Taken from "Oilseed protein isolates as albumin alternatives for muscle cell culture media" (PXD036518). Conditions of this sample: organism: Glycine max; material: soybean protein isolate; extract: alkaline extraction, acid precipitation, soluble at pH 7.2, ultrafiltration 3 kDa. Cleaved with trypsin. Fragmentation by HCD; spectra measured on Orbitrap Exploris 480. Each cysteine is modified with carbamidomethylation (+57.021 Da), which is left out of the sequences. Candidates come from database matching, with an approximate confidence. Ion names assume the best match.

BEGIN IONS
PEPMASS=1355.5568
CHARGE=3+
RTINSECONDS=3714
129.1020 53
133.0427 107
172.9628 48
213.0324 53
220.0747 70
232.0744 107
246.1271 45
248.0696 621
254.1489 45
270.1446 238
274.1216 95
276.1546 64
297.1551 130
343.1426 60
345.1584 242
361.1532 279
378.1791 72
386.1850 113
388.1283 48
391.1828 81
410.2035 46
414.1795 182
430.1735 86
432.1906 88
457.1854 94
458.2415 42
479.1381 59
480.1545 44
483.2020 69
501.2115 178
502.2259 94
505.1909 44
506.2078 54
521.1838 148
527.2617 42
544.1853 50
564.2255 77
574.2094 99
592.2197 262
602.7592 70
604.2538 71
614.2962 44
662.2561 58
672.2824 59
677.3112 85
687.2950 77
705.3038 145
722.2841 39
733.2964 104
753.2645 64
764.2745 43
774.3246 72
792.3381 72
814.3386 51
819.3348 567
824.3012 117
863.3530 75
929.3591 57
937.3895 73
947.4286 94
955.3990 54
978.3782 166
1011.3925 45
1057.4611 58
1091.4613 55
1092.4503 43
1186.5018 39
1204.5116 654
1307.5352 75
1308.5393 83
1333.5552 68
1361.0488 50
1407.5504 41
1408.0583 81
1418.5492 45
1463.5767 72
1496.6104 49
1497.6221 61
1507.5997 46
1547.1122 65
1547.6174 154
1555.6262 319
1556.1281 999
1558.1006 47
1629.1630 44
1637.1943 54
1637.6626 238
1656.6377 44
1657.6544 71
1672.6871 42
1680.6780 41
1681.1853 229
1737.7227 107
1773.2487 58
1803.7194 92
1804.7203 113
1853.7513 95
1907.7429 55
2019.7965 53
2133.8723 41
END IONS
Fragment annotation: 276.1546 y2 +KE, 391.1828 y3 +D, 506.2078 y4 +D, 722.2841 y6 +SE, 819.3348 y7 +P, 947.4286 y8 +K, 1204.5116 y10 +PC, 602.7592 y10^2, 1333.5552 y11 +E, 1496.6104 y12 +Y, 1656.6377 y13 +C, 1803.7194 y14 +F, 2019.7965 y16 +TD, 1407.5504 y22^2, 1555.6262 y25^2 +PAQ, 1680.6780 y27^2 +SY, 248.0696 b2 +SC, 361.1532 b3 +I, 521.1838 b4 +C, 592.2197 b5 +A, 705.3038 b6 +L, 792.3381 b7 +S, 955.3990 b8 +Y, 1186.5018 y10-18, 1547.1122 y25-17^2, 343.1426 b3-18, 574.2094 b5-18, 687.2950 b6-18, 774.3246 b7-18, 937.3895 b8-18, 220.0747 a2, 564.2255 a5, 677.3112 a6, 232.0744 int(CA), 246.1271 int(CI-28), 274.1216 int(CI), 297.1551 int(PAQ), 345.1584 int(ICA), 386.1850 int(PCK), 432.1906 int(CALS), 457.1854 int(PAQC), 458.2415 int(ICAL), 505.1909 int(CICA), 544.1853 int(PSEDD), 604.2538 int(PAQCF), 672.2824 int(PSEDDK), 133.0427 imm. C(cam), 1408.0583 y22^2 13C, 1497.6221 y12 13C, 1547.6174 y25-17^2 13C, 1556.1281 y25^2 13C, 1657.6544 y13 13C, 1804.7203 y14 13C
Putative peptide: SCICALSYPAQCFCVDITDFCYEPCKPSEDDKE 0.99
PTMs: only the fixed ones
Molecular formula: C171H254N42O61S6
Theoretical neutral mass: 4063.6389 Da
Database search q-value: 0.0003
Termini: one end was not made by the enzyme